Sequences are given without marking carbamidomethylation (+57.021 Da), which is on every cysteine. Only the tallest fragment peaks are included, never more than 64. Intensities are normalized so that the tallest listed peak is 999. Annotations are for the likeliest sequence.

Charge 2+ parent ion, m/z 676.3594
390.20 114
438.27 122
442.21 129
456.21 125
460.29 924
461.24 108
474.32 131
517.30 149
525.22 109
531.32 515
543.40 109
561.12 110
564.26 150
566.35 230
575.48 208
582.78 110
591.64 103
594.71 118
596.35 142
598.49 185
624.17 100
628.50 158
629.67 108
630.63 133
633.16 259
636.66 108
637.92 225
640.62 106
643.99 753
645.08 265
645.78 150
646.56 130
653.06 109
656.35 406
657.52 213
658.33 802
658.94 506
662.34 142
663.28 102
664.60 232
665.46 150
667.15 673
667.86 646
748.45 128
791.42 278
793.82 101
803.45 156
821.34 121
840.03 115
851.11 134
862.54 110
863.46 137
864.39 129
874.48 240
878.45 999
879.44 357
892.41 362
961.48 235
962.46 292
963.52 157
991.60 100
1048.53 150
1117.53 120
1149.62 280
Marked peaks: 878.45 y8, 460.29 y4, 667.15 parent-H2O++, 531.32 y5, 656.35 b7-H2O, 892.41 b9, 879.44 y8 M+1, 1149.62 y11, 791.42 y7, 874.48 b9-H2O, 657.52 b7-H2O M+1, 575.48 y11++, 803.45 b8-H2O, 1048.53 y10, 474.32 b5, 442.21 y4-H2O, 456.21 b5-H2O, 821.34 b8, 461.24 y4 M+1, 991.60 y9
ID: TTTGISIFAPTDK (near certain)
Mods: none; Formula: C60H98N14O21; Error: +0.9 ppm; Intensity explained: 43%; From protein: FAS1 domain-containing protein (KP509_07G043100, A0A8T2UH74); Species: Ceratopteris richardii; Measured neutral mass: 1350.704 Da

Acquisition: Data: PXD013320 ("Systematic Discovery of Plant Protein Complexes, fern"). The sample material stems from Ceratopteris richardii. Cleavage enzyme: trypsin. MS instrument: Orbitrap Fusion. Fragments were measured at unit resolution, so match them within 0.5 m/z.